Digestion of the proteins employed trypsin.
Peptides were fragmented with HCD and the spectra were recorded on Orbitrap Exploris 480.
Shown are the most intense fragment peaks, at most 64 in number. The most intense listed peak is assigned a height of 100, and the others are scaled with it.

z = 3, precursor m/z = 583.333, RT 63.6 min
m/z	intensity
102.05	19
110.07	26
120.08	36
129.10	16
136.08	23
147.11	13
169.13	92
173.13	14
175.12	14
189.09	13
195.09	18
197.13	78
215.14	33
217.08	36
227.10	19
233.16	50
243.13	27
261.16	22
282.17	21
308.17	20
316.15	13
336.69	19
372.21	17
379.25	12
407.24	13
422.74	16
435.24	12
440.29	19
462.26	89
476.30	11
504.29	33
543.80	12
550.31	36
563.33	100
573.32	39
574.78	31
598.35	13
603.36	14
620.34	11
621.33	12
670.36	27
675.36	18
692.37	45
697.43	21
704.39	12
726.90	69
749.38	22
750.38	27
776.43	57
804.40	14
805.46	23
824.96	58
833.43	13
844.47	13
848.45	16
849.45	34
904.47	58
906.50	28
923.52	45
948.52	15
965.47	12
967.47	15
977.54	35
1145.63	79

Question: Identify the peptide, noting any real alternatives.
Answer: VPVLGHPAATLEPYRK
Confidence: almost certain, 99%

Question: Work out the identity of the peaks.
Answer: 147.11 y1 | 563.33 y4 | 282.17 y4(2+) | 692.37 y5 | 805.46 y6 | 906.50 y7 | 977.54 y8 | 1145.63 y10 | 573.32 y10(2+) | 670.36 y12(2+) | 726.90 y13(2+) | 776.43 y14(2+) | 824.96 y15(2+) | 550.31 y15(3+) | 197.13 b2 | 603.36 b6 | 129.10 y1-18 | 169.13 a2 | 195.09 int GH | 215.14 int TL | 227.10 int EP | 308.17 int LGH | 407.24 int VLGH | 504.29 int PVLGH | 102.05 immonium E | 110.07 immonium H | 136.08 immonium Y
Likely co-fragmented peptide: IEPEVSAPPVK/2 at m/z 583.33, with 243.13 b2 | 440.29 y4 | 598.35 y6 | 697.43 y7 | 923.52 y9